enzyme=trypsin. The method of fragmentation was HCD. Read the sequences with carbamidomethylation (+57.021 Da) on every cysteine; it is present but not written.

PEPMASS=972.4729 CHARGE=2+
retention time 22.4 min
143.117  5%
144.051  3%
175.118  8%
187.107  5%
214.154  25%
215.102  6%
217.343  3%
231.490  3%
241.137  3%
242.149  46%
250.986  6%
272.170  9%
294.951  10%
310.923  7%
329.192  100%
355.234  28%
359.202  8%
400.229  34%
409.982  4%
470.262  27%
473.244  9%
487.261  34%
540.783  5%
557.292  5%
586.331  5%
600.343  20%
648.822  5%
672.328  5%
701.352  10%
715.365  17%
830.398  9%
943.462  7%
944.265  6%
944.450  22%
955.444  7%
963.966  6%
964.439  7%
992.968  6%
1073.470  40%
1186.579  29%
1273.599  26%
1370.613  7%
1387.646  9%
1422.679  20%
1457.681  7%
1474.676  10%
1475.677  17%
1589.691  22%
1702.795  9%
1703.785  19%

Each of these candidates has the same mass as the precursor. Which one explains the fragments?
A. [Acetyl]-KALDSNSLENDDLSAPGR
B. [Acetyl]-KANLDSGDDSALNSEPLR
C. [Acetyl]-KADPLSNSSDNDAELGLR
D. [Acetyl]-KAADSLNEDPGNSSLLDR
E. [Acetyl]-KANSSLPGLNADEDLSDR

[Acetyl]-KALDSNSLENDDLSAPGR, candidate A.

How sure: 99%
Ion assignments: 143.117 (a1); 175.118 (y1); 214.154 (a2); 242.149 (b2); 329.192 (y3); 355.234 (b3); 400.229 (y4); 470.262 (b4); 487.261 (y5); 557.292 (b5); 600.343 (y6); 715.365 (y7); 830.398 (y8); 944.450 (y9); 963.966 (precursor-NH3²⁺); 1073.470 (y10); 1186.579 (y11); 1273.599 (y12); 1370.613 (y13-NH3); 1387.646 (y13); 1457.681 (b13); 1474.676 (y14); 1475.677 (y14 13C); 1589.691 (y15); 1702.795 (y16)